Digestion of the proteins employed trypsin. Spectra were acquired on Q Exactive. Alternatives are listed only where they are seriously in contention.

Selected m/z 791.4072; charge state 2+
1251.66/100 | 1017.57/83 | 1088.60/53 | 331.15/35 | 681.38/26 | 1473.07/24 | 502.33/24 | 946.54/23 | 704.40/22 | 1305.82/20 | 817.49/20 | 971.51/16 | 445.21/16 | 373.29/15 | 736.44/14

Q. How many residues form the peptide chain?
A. Peptide length = 13 residues.

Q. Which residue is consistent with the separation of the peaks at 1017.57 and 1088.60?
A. The step is 71.03; alanine (A) has residue mass 71.04 and matches it.

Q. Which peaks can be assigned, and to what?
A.
mz,ion
373.29,y3 +LLK
502.33,y4 +E
704.40,y5 +W(+15.99)
817.49,y6 +L
946.54,y7 +E
1017.57,y8 +A
1088.60,y9 +A
1251.66,y10 +Y
681.38,y11-H2O++

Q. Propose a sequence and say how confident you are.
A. {"MAQYAAELW(+15.99)ELLK": "90%"}

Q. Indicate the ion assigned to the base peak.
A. The m/z 1251.66 peak is y10, meaning the last 10 residues (YAAELWELLK), charge 1+.

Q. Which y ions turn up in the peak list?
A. y3, y4, y5, y6, y7, y8, y9 and y10.